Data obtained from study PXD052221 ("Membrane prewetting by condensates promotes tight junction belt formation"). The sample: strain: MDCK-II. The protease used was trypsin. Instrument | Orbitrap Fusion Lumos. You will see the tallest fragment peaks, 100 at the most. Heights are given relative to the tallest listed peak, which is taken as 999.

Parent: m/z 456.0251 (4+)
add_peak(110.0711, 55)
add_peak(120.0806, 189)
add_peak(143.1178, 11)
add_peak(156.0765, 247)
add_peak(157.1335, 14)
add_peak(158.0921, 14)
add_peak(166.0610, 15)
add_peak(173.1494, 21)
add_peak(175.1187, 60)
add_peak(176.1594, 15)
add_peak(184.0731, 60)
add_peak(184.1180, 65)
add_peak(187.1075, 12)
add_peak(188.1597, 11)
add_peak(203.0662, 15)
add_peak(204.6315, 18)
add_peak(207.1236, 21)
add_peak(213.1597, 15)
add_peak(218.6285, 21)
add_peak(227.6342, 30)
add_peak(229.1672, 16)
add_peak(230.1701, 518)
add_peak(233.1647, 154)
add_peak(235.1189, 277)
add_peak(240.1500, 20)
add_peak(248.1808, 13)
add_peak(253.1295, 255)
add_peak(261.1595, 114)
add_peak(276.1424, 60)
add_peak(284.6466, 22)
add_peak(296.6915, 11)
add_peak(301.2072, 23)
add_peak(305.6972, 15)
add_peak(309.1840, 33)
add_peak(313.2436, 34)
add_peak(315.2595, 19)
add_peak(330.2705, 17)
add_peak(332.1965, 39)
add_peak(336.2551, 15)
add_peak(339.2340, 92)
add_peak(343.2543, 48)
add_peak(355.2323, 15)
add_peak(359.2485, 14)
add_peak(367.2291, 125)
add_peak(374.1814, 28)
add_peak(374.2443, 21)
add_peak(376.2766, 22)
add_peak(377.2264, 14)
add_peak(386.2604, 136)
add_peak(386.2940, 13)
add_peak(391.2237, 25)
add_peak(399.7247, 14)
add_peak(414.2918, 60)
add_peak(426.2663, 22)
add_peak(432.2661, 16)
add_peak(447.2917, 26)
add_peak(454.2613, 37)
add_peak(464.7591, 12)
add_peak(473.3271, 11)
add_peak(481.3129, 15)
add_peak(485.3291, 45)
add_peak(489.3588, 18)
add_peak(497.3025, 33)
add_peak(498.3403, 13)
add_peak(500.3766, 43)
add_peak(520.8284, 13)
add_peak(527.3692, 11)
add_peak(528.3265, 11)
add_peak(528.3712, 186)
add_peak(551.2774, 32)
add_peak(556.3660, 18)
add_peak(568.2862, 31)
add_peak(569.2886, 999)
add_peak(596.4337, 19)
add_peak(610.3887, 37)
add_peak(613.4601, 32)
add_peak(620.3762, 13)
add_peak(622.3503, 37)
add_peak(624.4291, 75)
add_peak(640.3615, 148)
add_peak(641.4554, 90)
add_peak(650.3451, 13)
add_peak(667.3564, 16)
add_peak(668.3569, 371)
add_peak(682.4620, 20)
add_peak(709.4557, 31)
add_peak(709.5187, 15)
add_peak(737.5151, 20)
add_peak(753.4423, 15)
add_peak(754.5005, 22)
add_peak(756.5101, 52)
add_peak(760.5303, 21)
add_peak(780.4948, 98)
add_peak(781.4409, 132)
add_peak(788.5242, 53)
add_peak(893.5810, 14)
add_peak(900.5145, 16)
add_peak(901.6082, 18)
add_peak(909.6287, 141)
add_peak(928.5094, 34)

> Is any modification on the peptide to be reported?
Yes, namely a TMT 6/10/11-plex tag on the N-terminus and a TMT 6/10/11-plex tag on K10.

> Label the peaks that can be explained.
mz,ion
156.0765,y1
253.1295,y2
610.3887,y3
305.6972,y3++
709.4557,y4
355.2323,y4++
780.4948,y5
893.5810,y6
447.2917,y6++
520.8284,y7++
367.2291,b1
184.1180,b1++
454.2613,b2
227.6342,b2++
569.2886,b3
668.3569,b4
781.4409,b5
391.2237,b5++
928.5094,b6
464.7591,b6++
235.1189,y2-H2O
218.6285,b2-H2O++
551.2774,b3-H2O
276.1424,b3-H2O++
650.3451,b4-H2O
339.2340,a1
426.2663,a2
640.3615,a4
753.4423,a5
900.5145,a6
203.0662,internal SD
213.1597,internal VL
233.1647,internal LF-CO
261.1595,internal LF
332.1965,internal FLA
374.2443,internal LFL
528.3712,internal AVK[TMT6plex]
641.4554,internal LAVK[TMT6plex]
110.0711,Imm-H
120.0806,Imm-F
230.1701,intact tag

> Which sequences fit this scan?
[TMT6plex]-HSDVLFLAVK[TMT6plex]PH 0.99

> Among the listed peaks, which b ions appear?
b1, b2, b3, b4, b5 and b6.

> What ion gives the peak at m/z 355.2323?
For m/z 355.2323, the assignment is y4++: the last 4 residues (VKPH), charge 2+.